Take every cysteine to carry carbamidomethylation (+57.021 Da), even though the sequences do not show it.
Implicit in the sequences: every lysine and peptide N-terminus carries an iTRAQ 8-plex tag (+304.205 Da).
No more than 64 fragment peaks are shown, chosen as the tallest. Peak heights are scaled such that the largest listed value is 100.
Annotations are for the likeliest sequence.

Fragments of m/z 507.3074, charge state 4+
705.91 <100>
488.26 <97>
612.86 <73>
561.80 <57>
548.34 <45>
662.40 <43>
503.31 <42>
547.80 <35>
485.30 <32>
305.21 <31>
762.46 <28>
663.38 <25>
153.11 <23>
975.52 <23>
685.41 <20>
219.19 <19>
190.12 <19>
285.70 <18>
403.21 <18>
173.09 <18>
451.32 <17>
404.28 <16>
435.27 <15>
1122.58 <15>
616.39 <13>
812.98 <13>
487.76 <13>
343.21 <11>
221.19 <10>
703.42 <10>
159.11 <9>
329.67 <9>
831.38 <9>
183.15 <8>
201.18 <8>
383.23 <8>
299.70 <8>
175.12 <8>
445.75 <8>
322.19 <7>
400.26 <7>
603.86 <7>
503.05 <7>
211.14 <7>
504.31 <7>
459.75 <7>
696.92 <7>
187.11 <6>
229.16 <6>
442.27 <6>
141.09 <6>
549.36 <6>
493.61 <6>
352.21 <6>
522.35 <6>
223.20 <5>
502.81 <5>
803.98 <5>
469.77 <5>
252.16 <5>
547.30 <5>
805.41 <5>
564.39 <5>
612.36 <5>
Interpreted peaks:
175.12	y1
322.19	y2
435.27	y3
548.34	y4
663.38	y5
612.86	y7^2
662.40	y8^2
705.91	y9^2
762.46	y10^2
812.98	y11^2
503.31	b2
616.39	b3
703.42	b4
603.86	y7-H2O^2
696.92	y9-H2O^2
803.98	y11-H2O^2
485.30	b2-H2O
685.41	b4-H2O
502.81	prec-H2O^4
503.05	prec-NH3^4
159.11	internal SV-CO
187.11	internal SV
305.21	whole tag
First choice: PTLSVEKDLLFR [0.99]
PTMs: only the fixed ones; Chemical formula: C79[13C]14H156N22[15N]2O25; Calculated mass: 2025.2084 Da; Mass error: -3.9 ppm; Matched intensity: 49%; Cleavages seen: 10 of 11; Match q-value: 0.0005; Protein match: phenylalanine--tRNA ligase (PHATRDRAFT_27709, B7G0G3); Location: 2-13; Protein's organism: Phaeodactylum tricornutum; Precursor neutral mass: 2025.200 Da; Order not fixed by the main ion series: E6-K7

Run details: The biological source of the sample is Phaeodactylum tricornutum. Sample conditions: material: cells. Protease: trypsin. The instrument was LTQ Orbitrap Velos.